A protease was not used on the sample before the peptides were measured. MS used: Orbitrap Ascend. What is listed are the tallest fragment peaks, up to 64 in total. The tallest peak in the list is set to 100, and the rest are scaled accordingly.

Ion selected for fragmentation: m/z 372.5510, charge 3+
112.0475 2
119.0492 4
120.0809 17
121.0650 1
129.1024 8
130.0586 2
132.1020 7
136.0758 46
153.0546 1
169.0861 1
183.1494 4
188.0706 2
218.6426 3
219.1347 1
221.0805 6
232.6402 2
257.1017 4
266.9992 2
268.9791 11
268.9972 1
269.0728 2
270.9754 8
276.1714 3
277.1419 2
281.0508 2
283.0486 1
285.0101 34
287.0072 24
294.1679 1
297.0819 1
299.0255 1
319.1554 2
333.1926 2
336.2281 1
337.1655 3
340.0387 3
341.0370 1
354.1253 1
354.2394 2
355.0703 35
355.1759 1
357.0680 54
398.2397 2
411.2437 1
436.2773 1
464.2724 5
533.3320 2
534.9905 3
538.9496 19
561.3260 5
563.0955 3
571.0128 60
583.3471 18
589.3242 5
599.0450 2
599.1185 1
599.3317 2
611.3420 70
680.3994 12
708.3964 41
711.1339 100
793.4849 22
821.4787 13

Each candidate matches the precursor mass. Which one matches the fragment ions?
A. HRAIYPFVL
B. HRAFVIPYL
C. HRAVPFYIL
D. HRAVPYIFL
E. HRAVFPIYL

Selected: E, HRAVFPIYL. Counting the matched b and y ions gives 2 for A, 5 for B, 6 for C, 5 for D and 8 for E.

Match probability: 99%
What each peak is: 611.3420: b(5); 136.0758: imm(Y); 708.3964: b(6); 793.4849: a(7); 583.3471: a(5); 120.0809: imm(F); 821.4787: b(7); 680.3994: a(6); 132.1020: y(1); 464.2724: b(4); 232.6402: b(4)++; 277.1419: b(2)-NH3; 294.1679: b(2); 411.2437: b(7)++; 436.2773: a(4)